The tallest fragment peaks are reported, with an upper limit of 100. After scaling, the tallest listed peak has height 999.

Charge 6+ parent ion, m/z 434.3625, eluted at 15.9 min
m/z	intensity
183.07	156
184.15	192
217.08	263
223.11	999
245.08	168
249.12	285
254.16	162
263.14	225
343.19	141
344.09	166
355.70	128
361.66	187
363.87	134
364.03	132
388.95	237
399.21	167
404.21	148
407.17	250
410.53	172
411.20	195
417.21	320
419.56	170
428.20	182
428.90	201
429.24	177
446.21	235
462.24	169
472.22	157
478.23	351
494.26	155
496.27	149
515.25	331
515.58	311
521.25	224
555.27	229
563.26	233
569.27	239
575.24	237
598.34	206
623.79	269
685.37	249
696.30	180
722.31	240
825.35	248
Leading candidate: SYKMADEAGSEADHEGTHSTKRGH (0.90)
PTMs: none
Theoretical neutral mass: 2600.1310 Da
Precursor error: +0.1 ppm
Intensity explained: 35%
Cleavages seen: 8 of 23
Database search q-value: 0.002
Source protein: Fibrinogen alpha chain (FGA, P02671)
Species: Homo sapiens
Peak annotations:
mz,ion
598.34,y(5)
685.37,y(6)
343.19,y(6)(2+)
462.24,y(8)(2+)
555.27,y(10)(2+)
623.79,y(11)(2+)
478.23,y(13)(3+)
696.30,b(6)
825.35,b(7)
563.26,b(5)-18
223.11,a(2)
446.21,internal KMAD

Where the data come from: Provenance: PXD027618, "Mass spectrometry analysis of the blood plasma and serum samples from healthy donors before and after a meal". Sample source (organism): Homo sapiens. Sample conditions: material: blood serum; clinical group: healthy; extract: endogenous peptides (below 10 kDa ultrafiltrate, C18 desalted). Take into account that no protease digestion was applied to these peptides. MS/MS acquired on Q Exactive HF.